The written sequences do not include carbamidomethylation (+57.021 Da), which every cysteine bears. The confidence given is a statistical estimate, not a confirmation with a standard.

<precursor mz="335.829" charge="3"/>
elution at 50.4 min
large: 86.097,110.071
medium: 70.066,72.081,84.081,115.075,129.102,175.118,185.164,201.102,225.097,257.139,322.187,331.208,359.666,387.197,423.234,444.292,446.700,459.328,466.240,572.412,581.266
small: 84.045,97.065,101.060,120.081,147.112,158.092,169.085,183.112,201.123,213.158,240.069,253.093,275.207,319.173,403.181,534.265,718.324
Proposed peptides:
* LSSHDFSGR: very high
PTMs: none | Bonds covered: 7 of 8 | Precursor neutral mass: 1004.465 Da
Identified fragments: 175.118 y1; 319.173 y3; 466.240 y4; 581.266 y5; 718.324 y6; 359.666 y6++; 403.181 y7++; 446.700 y8++; 201.123 b2; 158.092 y1-NH3; 183.112 b2-H2O; 225.097 internal-SH; 253.093 internal-HD; 86.097 imm(L/I); 110.071 imm(H); 120.081 imm(F)

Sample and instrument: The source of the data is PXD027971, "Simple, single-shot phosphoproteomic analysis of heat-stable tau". Organisms in this study: Macaca mulatta and Rattus norvegicus. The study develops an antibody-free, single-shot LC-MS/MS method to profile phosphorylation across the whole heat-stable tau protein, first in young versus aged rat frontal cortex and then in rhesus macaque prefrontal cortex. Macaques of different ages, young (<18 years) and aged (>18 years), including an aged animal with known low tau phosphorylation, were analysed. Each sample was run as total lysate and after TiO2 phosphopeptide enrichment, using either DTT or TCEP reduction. Conditions of this sample: material: dorsolateral prefrontal cortex; time: 28.6 years of age; age group: aged; extract: heat-stable fraction, total lysate (unenriched). Proteolytic enzyme: trypsin. Acquisition was done on Q Exactive.